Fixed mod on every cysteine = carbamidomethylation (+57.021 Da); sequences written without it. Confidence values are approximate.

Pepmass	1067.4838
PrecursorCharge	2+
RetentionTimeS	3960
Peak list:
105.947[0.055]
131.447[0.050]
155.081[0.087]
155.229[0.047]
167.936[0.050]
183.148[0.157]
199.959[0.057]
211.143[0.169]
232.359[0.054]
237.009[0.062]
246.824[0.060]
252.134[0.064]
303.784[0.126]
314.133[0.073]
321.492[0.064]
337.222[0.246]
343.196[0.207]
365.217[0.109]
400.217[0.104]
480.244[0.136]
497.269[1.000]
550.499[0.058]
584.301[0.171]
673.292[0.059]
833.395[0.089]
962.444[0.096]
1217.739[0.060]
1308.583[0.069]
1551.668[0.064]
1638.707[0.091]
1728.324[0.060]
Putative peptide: DPTDKYLEDMVNESPGPIN (prob. 0.90)
Mass error: -2.0 ppm
Backbone bonds with an ion: 7 of 18
Source protein: Myosin regulatory light chain 12B-like (LOC116293213, A0A6P8HJB2)
Peptide ends: one end was not made by the enzyme
Interpreted peaks: 155.081 -> PG internal, 183.148 -> PI-CO internal, 211.143 -> PI internal, 252.134 -> PGP internal, 314.133 -> b3, 343.196 -> y3, 365.217 -> PGPI internal, 400.217 -> y4, 480.244 -> y5-NH3, 497.269 -> y5, 584.301 -> y6, 833.395 -> b7, 962.444 -> b8

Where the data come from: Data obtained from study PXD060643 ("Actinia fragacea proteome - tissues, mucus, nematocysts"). The sample analysed here came from Actinia fragacea. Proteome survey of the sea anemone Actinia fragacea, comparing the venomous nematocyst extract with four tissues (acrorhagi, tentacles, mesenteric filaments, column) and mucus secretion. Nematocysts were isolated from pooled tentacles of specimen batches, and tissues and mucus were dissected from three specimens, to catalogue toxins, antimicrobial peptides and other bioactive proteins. Recorded for this sample: extract: SDT buffer protein extract, trypsin digest. Peptides were produced with trypsin as the protease. The instrument was Q Exactive HF, and the fragmentation method was HCD.